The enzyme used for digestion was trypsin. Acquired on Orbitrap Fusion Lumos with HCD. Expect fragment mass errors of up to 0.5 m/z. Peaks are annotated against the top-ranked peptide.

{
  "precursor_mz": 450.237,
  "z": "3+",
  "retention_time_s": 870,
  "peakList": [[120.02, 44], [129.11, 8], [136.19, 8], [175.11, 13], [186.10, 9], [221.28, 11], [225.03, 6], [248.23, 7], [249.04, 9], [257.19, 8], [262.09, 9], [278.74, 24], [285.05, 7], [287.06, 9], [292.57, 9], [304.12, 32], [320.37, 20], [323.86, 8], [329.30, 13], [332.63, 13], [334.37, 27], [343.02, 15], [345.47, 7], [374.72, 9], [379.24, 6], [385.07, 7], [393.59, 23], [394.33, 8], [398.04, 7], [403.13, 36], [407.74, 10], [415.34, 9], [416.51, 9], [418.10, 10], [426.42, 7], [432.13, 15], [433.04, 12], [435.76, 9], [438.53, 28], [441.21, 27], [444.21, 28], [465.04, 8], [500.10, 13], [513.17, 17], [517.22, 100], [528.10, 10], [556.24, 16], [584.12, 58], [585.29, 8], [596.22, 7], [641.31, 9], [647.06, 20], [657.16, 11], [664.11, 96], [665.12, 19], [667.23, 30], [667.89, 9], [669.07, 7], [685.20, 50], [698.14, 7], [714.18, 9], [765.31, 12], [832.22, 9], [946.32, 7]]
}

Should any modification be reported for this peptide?
No, none to report.

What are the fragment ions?
175.11 -> y1; 304.12 -> y2; 403.13 -> y3; 517.22 -> y4; 664.11 -> y5; 332.63 -> y5 2+; 765.31 -> y6; 513.17 -> b4; 257.19 -> b4 2+; 584.12 -> b5; 292.57 -> b5 2+; 685.20 -> b6; 343.02 -> b6 2+; 832.22 -> b7; 416.51 -> b7 2+; 946.32 -> b8; 287.06 -> y2-NH3; 385.07 -> y3-H2O; 500.10 -> y4-NH3; 667.23 -> b6-H2O; 407.74 -> b7-H2O 2+; 444.21 -> prec-H2O 3+; 120.02 -> imm. F; 585.29 -> b5 isotope; 665.12 -> y5 isotope

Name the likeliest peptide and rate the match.
IRENATFNVER
Reliability: high, 99%

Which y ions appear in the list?
y1, y2, y3, y4, y5 and y6.

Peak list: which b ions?
b4, b5, b6, b7 and b8.

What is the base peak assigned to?
The identity of the m/z 517.22 peak is y4: the last 4 residues (NVER), charge 1+.